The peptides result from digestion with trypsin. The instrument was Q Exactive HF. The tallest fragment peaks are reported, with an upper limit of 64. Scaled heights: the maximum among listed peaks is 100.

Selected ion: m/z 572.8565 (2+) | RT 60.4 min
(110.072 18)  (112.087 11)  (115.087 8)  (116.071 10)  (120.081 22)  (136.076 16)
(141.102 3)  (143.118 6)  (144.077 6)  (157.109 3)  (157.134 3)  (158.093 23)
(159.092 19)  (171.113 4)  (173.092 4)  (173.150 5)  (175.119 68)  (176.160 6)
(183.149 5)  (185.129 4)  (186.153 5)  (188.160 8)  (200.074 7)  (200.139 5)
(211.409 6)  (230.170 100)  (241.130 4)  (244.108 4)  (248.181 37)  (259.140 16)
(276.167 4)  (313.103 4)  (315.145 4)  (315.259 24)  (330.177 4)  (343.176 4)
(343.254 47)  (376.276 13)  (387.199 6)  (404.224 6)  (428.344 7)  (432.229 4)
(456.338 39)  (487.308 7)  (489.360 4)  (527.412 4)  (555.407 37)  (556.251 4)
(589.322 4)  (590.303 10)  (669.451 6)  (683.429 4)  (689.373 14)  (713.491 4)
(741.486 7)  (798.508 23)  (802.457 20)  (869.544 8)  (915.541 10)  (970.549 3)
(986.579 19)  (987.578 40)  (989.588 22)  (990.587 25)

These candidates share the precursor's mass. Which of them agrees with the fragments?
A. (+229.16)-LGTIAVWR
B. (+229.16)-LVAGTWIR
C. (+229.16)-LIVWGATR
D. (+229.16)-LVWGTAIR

C, namely (+229.16)-LIVWGATR.

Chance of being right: 0.99
Annotation: tag ion at 230.170 | y1 at 175.119 | b1 at 343.254 | b2 at 456.338 | b3 at 555.407 | a1 at 315.259 | y1-NH3 at 158.093 | b5 at 798.508 | y7 at 802.457 | W immonium at 159.092 | y2-NH3 at 259.140 | y6 at 689.373 | R-NH3 immonium at 112.087 | y5 at 590.303 | b6 at 869.544 | b4 at 741.486 | a2 at 428.344 | y4 at 404.224 | y4-NH3 at 387.199 | internal-WG at 244.108 | internal-WGA at 315.145 | y2 at 276.167 | y3-NH3 at 330.177 | internal-VWG at 343.176 | internal-AT at 173.092 | a4 at 713.491 | a3 at 527.412 | y1-H2O at 157.109